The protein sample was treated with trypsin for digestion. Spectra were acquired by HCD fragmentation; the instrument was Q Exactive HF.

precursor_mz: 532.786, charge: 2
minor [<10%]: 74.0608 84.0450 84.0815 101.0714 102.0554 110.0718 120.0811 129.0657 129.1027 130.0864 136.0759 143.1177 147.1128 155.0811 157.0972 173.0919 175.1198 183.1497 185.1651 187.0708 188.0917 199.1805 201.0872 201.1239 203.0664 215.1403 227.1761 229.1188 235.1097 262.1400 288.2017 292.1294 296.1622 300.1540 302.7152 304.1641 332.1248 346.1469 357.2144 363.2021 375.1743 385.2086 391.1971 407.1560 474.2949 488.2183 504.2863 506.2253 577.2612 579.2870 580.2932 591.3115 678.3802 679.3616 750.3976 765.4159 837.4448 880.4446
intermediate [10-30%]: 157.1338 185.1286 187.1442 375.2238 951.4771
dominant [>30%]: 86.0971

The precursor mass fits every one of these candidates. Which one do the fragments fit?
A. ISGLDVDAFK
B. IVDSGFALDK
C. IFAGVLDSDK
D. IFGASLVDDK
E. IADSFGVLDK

Select E (IADSFGVLDK). Matched ions (b and y): 3 for A, 4 for B, 3 for C, 3 for D and 10 for E.

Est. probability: 99%
Ions assigned: 147.1128 y(1) | 262.1400 y(2) | 375.2238 y(3) | 474.2949 y(4) | 678.3802 y(6) | 765.4159 y(7) | 880.4446 y(8) | 951.4771 y(9) | 185.1286 b(2) | 300.1540 b(3) | 129.1027 y(1)-H2O | 130.0864 y(1)-NH3 | 357.2144 y(3)-H2O | 157.1338 a(2) | 157.0972 int. GV | 187.0708 int. AD | 201.1239 int. LD-CO | 203.0664 int. DS | 229.1188 int. LD | 235.1097 int. SF | 292.1294 int. SFG | 304.1641 int. FGV | 385.2086 int. GVLD | 391.1971 int. SFGV | 407.1560 int. DSFG | 84.0815 imm(K-NH3) | 86.0971 imm(L/I) | 120.0811 imm(F)